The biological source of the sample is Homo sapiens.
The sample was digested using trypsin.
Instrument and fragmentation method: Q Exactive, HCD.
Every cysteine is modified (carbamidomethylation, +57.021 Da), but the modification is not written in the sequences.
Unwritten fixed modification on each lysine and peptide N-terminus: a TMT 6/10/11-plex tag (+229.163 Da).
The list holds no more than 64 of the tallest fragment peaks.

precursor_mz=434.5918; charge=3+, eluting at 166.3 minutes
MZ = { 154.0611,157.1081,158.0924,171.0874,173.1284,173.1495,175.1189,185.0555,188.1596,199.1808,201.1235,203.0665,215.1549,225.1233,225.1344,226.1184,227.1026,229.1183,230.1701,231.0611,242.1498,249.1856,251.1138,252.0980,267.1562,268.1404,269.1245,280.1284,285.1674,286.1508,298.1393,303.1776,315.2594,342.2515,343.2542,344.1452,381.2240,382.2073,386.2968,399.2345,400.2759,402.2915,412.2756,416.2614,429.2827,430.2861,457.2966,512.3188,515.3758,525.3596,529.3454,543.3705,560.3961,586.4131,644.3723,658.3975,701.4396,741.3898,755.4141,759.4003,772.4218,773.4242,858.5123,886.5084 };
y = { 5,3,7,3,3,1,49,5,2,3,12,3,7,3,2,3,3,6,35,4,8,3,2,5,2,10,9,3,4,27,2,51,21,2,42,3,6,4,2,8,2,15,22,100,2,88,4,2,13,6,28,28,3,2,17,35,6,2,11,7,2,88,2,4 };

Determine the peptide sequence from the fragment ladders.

Precursor: m/z 434.5918; charge: 3+; neutral mass: 1300.754 Da.

The y series goes from the C-terminus, and its starting value is water plus a proton (19.018):
y1 175.1189: +156.1011 = R
y2 303.1776: +128.0587 = Q
y3 416.2614: +113.0838 = L/I
y4 529.3454: +113.0840 = L/I
y5 644.3723: +115.0269 = D
y6 759.4003: +115.0280 = D
From the last y ion up to MH+: 542.36 = unidentified residues

The b series goes from the N-terminus, and its starting value is a proton (1.007):
b1 343.2542: +342.2469 = L/I with the terminal +229.16
b2 430.2861: +87.0319 = S
b3 543.3705: +113.0844 = L/I
b4 658.3975: +115.0270 = D
b5 773.4242: +115.0267 = D
b6 886.5084: +113.0842 = L/I
Last b ion to whole peptide (MH+, less water): 397.24 = unidentified residues

The sequence assigned to this spectrum is LSLDDLLQR, and its computed mass is 1300.755 Da. The steps do not tell L from I, so the letters chosen there are not shown by the ladders.

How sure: high
Peak annotations: 157.11 y1-H2O, 158.09 y1-NH3, 173.13 int SL-CO, 175.12 y1, 201.12 int SL, 203.07 int DD-CO, 229.12 int LD, 230.17 cleaved tag, 231.06 int DD, 242.15 int LQ, 285.17 y2-H2O, 286.15 y2-NH3, 303.18 y2, 315.26 a1, 343.25 b1, 344.15 int LDD, 399.23 y3-NH3, 402.29 a2, 412.28 b2-H2O, 416.26 y3, 430.29 b2, 512.32 y4-NH3, 515.38 a3, 525.36 b3-H2O, 529.35 y4, 543.37 b3, 644.37 y5, 658.40 b4, 741.39 y6-H2O, 755.41 b5-H2O, 759.40 y6, 773.42 b5, 858.51 a6, 886.51 b6